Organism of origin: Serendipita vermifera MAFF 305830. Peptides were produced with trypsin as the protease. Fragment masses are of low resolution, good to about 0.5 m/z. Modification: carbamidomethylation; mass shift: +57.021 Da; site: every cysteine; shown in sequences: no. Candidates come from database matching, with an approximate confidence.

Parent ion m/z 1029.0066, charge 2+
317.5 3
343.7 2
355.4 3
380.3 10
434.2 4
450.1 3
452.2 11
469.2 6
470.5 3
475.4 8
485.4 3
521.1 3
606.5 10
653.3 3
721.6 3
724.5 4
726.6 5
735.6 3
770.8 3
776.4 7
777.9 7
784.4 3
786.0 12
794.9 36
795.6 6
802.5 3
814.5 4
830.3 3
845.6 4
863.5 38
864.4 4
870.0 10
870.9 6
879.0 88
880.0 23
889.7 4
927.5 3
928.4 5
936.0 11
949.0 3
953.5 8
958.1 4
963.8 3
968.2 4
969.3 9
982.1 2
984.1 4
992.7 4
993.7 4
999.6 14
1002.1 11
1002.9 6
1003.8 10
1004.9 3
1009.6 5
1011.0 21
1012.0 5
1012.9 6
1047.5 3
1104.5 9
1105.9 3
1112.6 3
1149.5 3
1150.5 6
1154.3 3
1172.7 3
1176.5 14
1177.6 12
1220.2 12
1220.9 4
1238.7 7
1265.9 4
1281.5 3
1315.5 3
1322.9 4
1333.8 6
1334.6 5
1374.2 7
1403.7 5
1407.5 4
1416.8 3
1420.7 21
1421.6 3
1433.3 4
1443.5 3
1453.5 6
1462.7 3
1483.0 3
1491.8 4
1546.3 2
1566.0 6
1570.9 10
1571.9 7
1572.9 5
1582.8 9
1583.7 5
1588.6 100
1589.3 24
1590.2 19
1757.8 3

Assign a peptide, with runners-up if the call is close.
EGNPAPASNDQISGLMGTLGK
Assignment confidence: high
Next best: nothing close

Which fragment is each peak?
380.3: b4-H2O, 452.2: b5-NH3, 469.2: b5, 475.4: y5, 606.5: y6, 724.5: b8, 776.4: y8, 786.0: y16-H2O++, 794.9: y16++, 863.5: y9, 864.4: y9 13C, 870.0: y18-H2O++, 879.0: y18++, 936.0: y19++, 953.5: b10, 1104.5: y11, 1176.5: b12-H2O, 1281.5: b13, 1333.8: y13, 1334.6: y13 13C, 1403.7: y14-NH3, 1420.7: y14, 1421.6: y14 13C, 1491.8: y15, 1570.9: y16-H2O, 1582.8: b16, 1583.7: b16 13C, 1588.6: y16